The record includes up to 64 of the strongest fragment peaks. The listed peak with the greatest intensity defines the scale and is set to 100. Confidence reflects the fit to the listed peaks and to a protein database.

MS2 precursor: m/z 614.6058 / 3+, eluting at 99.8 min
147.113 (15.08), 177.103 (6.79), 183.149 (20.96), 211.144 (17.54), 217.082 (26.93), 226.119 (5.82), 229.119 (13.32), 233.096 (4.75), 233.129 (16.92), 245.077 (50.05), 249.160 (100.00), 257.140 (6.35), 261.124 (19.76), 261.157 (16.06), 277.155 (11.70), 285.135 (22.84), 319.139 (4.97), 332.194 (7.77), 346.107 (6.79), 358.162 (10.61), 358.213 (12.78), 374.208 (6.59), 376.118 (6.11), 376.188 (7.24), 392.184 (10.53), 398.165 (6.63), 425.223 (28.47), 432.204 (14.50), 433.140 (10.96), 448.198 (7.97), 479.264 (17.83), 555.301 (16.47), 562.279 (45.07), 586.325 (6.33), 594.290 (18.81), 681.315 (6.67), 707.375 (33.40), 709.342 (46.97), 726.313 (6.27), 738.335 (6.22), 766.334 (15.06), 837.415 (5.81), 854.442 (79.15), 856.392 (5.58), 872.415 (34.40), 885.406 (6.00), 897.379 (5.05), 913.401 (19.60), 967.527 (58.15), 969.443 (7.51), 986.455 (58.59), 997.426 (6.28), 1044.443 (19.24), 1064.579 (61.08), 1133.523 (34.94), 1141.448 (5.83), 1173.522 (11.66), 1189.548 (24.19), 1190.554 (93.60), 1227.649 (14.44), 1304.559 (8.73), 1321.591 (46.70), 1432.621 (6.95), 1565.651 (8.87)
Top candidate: YLDEMGFNYFHFMK
P(correct): 99%
Not ruled out: none in contention
Error: +0.1 ppm
Explained intensity: 57%
Bonds covered: 11 of 13
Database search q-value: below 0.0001
Protein match: EF-hand domain-containing protein (g.40042, A0A1B6FG69)
Residues: 130-143
Peak identities: {"249.160": "a(2)", "1190.554": "y(9)", "986.455": "y(7)", "245.077": "int. DE", "709.342": "y(5)", "1321.591": "y(10)", "562.279": "y(4)", "1133.523": "y(8)", "872.415": "y(6)", "425.223": "y(3)", "217.082": "int. DE-CO", "285.135": "int. FH", "261.124": "y(2)-NH3", "147.113": "y(1)", "432.204": "int. FHF", "229.119": "int. LD", "277.155": "b(2)", "1173.522": "y(9)-NH3", "433.140": "int. DEMG", "358.162": "int. LDE", "392.184": "b(3)", "1565.651": "y(12)", "1304.559": "y(10)-NH3", "448.198": "int. YFH", "969.443": "y(7)-NH3", "1432.621": "y(11)-H2O", "257.140": "int. FH-CO", "376.118": "int. DEM", "319.139": "int. GFN"}
Likely co-fragmented peptide: YPLFLDFANK, 2+, precursor 614.32. Ions: y(2) 261.157, y(3) 332.194, b(3) 374.208, y(4) 479.264, y(5) 594.290, y(6) 707.375, y(7) 854.442, y(8) 967.527, y(9) 1064.579

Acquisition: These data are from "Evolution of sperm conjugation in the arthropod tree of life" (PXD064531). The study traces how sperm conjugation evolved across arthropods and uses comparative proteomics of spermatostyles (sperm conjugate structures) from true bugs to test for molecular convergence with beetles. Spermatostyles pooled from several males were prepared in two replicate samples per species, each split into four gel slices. Conditions of this sample: organism: Cuerna striata; material: spermatostyles (pooled from several males); extract: SDS-PAGE gel slice, in-gel tryptic digest; fraction: gel slice 2. The digesting enzyme was trypsin. The instrument used was Orbitrap Fusion Lumos.